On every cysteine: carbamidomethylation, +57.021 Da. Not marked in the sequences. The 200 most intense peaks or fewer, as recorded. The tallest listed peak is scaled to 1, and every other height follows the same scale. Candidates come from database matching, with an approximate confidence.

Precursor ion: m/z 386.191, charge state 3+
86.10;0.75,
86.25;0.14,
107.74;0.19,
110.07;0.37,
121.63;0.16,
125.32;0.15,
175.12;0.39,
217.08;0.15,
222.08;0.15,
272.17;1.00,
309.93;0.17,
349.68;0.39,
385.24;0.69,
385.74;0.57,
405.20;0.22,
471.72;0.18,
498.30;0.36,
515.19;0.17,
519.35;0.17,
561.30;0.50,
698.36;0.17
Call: ITDEHGETVR
Confidence: probable
Modified residues: none; Formula: C47H77N15O19; Explained intensity: 44%; Bond coverage: 4 of 9; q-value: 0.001; Order not shown by the fragments: I1-T2, D3-E4, G6-V9
Ion assignments:
| m/z | ion |
|---|---|
| 86.10 | imm(L/I) |
| 110.07 | imm(H) |
| 175.12 | y1 |
| 217.08 | int. TD |
| 349.68 | y6^2 |
| 405.20 | y7-H2O^2 |
| 471.72 | y8^2 |
| 561.30 | y5 |
| 698.36 | y6 |

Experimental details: The sample comes from Aspergillus brasiliensis CBS 101740. Shotgun proteomics compared Aspergillus brasiliensis conidia exposed to a high-fluence pulsed-light treatment (xenon lamp) with untreated conidia, to assess molecular alterations such as oxidative damage. Four biological replicates per condition, label-free. The sample: strain: CBS 101740; material: conidia; treatment: pulsed light; dose: 1.24 J/cm2. Digestion of the proteins employed trypsin. MS/MS acquired on Q Exactive HF.